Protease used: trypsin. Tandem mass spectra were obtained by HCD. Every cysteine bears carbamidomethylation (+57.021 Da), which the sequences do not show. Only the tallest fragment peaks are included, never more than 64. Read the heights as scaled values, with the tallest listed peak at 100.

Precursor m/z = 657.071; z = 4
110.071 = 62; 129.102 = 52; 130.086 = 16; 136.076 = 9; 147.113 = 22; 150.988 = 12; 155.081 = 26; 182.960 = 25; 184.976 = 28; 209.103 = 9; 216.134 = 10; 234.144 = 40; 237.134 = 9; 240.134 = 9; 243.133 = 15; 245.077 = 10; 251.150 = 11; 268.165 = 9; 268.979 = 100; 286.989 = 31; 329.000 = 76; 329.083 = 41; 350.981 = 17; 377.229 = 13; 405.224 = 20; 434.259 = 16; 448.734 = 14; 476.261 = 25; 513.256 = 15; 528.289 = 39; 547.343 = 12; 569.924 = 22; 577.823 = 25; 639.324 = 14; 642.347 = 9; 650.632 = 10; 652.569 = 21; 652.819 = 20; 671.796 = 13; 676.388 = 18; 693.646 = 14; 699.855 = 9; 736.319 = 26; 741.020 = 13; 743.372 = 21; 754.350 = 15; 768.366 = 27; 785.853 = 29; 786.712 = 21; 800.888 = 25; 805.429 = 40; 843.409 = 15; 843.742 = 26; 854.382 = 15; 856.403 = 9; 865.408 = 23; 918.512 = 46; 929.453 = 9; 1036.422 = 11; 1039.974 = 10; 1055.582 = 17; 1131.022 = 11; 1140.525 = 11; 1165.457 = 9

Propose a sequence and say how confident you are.
PGLHAYEKEDSDEVHLEELSLSK
ID confidence: confident

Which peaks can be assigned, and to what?
110.071 (immonium H), 129.102 (y1-H2O), 130.086 (y1-NH3), 136.076 (immonium Y), 147.113 (y1), 155.081 (b2), 209.103 (HA internal), 216.134 (y2-H2O), 234.144 (y2), 237.134 (VH internal), 243.133 (LE internal), 245.077 (ED internal), 251.150 (LH internal), 268.165 (b3), 377.229 (a4), 405.224 (b4), 434.259 (y4), 448.734 (b8++), 476.261 (b5), 513.256 (b9++), 528.289 (y9++), 547.343 (y5), 569.924 (b15+++), 577.823 (y10++), 639.324 (b6), 642.347 (y11++), 650.632 (b17+++), 652.569 (prec-H2O++++), 652.819 (prec-NH3++++), 671.796 (b12++), 676.388 (y6), 693.646 (b18+++), 699.855 (y12++), 736.319 (b13++), 741.020 (y19+++), 743.372 (y13++), 768.366 (b7), 785.853 (b14++), 786.712 (y20+++), 800.888 (y14++), 805.429 (y7), 843.409 (y22+++), 843.742 (y22+++ 13C), 854.382 (b15++), 856.403 (y15-H2O++), 865.408 (y15++), 918.512 (y8), 929.453 (y16++), 1039.974 (b18++), 1131.022 (b20-H2O++), 1140.525 (b10)

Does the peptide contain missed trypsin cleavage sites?
Missed cleavage count: 1; located after K8.

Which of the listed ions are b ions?
b2, b3, b4, b5, b6, b7, b8, b9, b10, b12, b13, b14, b15, b17 and b18.